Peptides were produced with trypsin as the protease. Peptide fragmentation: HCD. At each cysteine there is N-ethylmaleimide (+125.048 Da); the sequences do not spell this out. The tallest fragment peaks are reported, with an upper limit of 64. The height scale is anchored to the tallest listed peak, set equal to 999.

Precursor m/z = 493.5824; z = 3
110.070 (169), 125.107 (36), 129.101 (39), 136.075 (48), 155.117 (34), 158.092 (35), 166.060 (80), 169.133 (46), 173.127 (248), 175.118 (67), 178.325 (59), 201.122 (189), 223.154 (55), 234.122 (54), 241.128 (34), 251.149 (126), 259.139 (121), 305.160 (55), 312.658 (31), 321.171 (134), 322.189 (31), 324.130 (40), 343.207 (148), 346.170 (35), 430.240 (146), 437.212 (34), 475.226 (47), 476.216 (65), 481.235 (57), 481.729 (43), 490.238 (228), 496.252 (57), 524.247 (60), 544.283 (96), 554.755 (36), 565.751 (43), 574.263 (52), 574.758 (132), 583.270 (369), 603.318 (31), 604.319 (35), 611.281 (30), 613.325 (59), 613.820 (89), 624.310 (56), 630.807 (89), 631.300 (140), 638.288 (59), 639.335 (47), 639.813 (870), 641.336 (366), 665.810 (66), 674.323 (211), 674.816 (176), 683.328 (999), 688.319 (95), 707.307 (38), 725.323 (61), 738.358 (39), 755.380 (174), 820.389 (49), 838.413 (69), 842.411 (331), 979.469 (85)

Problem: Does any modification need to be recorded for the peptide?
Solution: No, none to report.

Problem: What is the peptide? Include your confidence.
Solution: LSLGEHSNPNSPAR
Conf.: high

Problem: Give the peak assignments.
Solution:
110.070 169 imm. H
125.107 36 none
129.101 39 none
136.075 48 none
155.117 34 none
158.092 35 y1-NH3
166.060 80 none
169.133 46 none
173.127 248 a2
175.118 67 y1
178.325 59 none
201.122 189 b2
223.154 55 none
234.122 54 none
241.128 34 none
251.149 126 none
259.139 121 none
305.160 55 none
312.658 31 y6-NH3(2+)
321.171 134 y6(2+)
322.189 31 none
324.130 40 internal GEH
343.207 148 y3
346.170 35 none
430.240 146 y4
437.212 34 internal LGEH
475.226 47 none
476.216 65 none
481.235 57 y9-H2O(2+)
481.729 43 y9-NH3(2+)
490.238 228 y9(2+)
496.252 57 none
524.247 60 none
544.283 96 y5
554.755 36 y10(2+)
565.751 43 none
574.263 52 y11-H2O(2+)
574.758 132 y11-NH3(2+)
583.270 369 y11(2+)
603.318 31 none
604.319 35 none
611.281 30 none
613.325 59 none
613.820 89 none
624.310 56 y6-NH3
630.807 89 y12-H2O(2+)
631.300 140 y12-NH3(2+)
638.288 59 none
639.335 47 none
639.813 870 y12(2+)
641.336 366 y6
665.810 66 none
674.323 211 y13-H2O(2+)
674.816 176 y13-NH3(2+)
683.328 999 y13(2+)
688.319 95 none
707.307 38 none
725.323 61 none
738.358 39 y7-NH3
755.380 174 y7
820.389 49 b8-H2O
838.413 69 none
842.411 331 y8
979.469 85 y9

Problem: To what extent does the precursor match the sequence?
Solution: Using the theoretical m/z of 493.5831, one obtains an error of -1.3 ppm.